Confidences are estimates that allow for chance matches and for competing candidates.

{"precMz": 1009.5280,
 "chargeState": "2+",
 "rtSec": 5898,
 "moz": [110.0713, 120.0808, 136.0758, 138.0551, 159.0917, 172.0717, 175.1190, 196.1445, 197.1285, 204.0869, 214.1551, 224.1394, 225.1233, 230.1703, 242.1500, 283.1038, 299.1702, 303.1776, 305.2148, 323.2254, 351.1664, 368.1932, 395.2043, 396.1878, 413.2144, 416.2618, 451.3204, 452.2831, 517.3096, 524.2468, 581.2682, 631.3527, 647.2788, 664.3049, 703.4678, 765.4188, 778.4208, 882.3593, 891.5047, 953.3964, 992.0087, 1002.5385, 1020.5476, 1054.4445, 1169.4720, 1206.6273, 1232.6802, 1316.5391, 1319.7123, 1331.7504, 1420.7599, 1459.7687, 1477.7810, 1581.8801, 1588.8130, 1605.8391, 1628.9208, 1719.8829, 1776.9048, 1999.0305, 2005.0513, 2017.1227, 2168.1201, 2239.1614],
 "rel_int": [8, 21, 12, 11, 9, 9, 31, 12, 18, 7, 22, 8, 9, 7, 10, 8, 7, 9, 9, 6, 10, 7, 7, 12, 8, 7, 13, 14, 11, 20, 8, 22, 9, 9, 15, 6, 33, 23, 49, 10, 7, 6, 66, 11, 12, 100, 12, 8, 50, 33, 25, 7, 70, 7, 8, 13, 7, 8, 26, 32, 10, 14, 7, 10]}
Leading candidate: QLGNQGTLWELFNTLQR (prob. 0.99)
PTMs: none | Mass error: +1.6 ppm | Matched intensity: 64% | Backbone bonds with an ion: 15 of 16 | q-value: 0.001 | Protein: Mitochondrial antiviral-signaling protein (Mavs, Q66HG9) | Protein's organism: Rattus norvegicus | Neutral mass: 2017.041 Da
Fragment matches:
ion	m/z
y9	1206.6273
y12	1477.7810
y8	1020.5476
y10	1319.7123
y7	891.5047
y6	778.4208
y1	175.1190
y15	1776.9048
y11	1420.7599
y5	631.3527
a2	214.1551
immonium F	120.0808
b5-17	524.2468
y13	1605.8391
b4-17	396.1878
y4	517.3096
b2	242.1500
immonium W	159.0917
y2	303.1776
internal-GN	172.0717
b2-17	225.1233
b6-17	581.2682
b4	413.2144
y14	1719.8829
y13-17	1588.8130
b2-18	224.1394
y3	416.2618
y12-18	1459.7687
b3	299.1702
b4-18	395.2043
y8-18	1002.5385

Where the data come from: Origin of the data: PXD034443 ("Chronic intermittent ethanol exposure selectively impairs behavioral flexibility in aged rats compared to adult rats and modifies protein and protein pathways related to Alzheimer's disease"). Material from Rattus norvegicus was analysed. Sample details: material: hippocampus; time: young adult (8 weeks old at start); tmt mix: ethanol gavage and water gavage rats; fraction: 11. Cleavage enzyme: trypsin. What were the spectra measured on? Q Exactive HF.